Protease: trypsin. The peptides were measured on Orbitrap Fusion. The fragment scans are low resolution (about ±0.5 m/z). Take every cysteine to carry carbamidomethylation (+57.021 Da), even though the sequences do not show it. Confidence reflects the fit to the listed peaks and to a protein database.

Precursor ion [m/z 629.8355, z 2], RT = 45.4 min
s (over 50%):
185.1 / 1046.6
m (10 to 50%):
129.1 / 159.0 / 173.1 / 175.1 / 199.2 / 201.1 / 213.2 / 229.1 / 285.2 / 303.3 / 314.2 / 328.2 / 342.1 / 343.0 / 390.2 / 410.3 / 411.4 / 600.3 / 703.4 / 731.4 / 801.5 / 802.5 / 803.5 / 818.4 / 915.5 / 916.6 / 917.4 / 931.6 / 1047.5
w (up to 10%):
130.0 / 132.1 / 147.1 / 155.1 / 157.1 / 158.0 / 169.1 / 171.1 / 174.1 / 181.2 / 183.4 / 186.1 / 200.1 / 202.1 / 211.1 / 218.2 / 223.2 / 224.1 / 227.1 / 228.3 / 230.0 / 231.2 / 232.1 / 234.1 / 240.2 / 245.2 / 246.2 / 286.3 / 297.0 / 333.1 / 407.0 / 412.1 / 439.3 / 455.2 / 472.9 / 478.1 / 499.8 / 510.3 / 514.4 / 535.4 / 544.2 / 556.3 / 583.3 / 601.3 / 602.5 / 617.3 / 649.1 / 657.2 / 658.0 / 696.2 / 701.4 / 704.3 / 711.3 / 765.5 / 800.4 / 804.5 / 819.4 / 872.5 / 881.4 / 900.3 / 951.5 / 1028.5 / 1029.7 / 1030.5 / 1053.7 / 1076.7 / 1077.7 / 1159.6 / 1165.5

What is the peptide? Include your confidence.
VIDISNNLGDAK (prob. 0.99)

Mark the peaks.
y1-18	129.1
y1	147.1
a2	185.1
y2-17	201.1
b2	213.2
y2	218.2
b3	328.2
y3	333.1
y4	390.2
b5-18	510.3
y6-17	600.3
y6	617.3
y7	731.4
y8-18	800.4
y8	818.4
y8 isotope	819.4
y9	931.6
y10-18	1028.5
y10	1046.6
y10 isotope	1047.5
y11	1159.6

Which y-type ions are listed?
y1, y2, y3, y4, y6, y7, y8, y9, y10 and y11.

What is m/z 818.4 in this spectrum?
Peak m/z 818.4 -> y8: the last 8 residues (SNNLGDAK), charge 1+.

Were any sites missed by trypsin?
No site was missed.